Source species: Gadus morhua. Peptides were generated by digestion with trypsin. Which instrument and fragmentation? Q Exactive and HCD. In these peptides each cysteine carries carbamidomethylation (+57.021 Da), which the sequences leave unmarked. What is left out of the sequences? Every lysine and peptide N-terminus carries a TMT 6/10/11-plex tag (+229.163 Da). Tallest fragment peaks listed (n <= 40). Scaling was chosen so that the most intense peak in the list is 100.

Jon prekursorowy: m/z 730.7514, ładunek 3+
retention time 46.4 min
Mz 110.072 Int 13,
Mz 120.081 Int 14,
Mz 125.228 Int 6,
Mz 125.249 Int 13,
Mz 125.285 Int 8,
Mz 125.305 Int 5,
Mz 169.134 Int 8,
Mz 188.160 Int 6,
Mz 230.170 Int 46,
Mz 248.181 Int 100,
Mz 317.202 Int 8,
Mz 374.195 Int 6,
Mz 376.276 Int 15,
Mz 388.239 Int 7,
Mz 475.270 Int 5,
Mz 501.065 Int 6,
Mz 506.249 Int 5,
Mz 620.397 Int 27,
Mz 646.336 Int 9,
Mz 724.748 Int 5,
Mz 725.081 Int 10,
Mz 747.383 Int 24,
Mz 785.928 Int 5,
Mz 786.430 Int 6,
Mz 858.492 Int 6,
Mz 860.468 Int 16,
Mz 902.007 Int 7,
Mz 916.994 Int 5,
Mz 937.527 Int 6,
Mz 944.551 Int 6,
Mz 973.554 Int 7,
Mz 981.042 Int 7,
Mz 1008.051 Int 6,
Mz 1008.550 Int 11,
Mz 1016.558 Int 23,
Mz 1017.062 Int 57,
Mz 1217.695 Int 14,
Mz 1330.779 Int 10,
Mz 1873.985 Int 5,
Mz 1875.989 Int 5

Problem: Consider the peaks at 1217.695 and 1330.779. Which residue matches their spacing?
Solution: Between the peaks lies a gap of 113.084, matching leucine or isoleucine (L/I), for which the residue mass is 113.084.

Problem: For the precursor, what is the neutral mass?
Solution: Applying (m/z − 1.00728) × 3 yields 2189.232 Da.

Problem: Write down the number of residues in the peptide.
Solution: Residues: 17.

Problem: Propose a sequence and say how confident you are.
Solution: SASGNTILGQAGQRPFK
Estimated probability: 0.99

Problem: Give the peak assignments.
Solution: [(230.170, "tag ion"), (620.397, "y3"), (747.383, "b6"), (860.468, "b7"), (376.276, "y1"), (1217.695, "y9"), (120.081, "imm F"), (1330.779, "y10"), (725.081, "precursor-17^3"), (646.336, "b5"), (317.202, "b1"), (388.239, "b2"), (902.007, "y15^2"), (973.554, "b8"), (944.551, "y6-17"), (937.527, "y16^2"), (786.430, "b14^2+i"), (858.492, "y14^2"), (724.748, "precursor-18^3"), (785.928, "b14^2"), (475.270, "b3")]

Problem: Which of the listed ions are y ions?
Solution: y1, y3, y9, y10, y14, y15 and y16.

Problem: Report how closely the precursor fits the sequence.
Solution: The computed m/z is 730.7514; the error is therefore +0.1 ppm.

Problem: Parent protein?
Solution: AIG1-type G domain-containing protein (A0A8C5A3W4), residues 15 to 31.

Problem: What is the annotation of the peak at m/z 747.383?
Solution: Peak at m/z 747.383, assigned b6: the first 6 residues (SASGNT), charge 1+.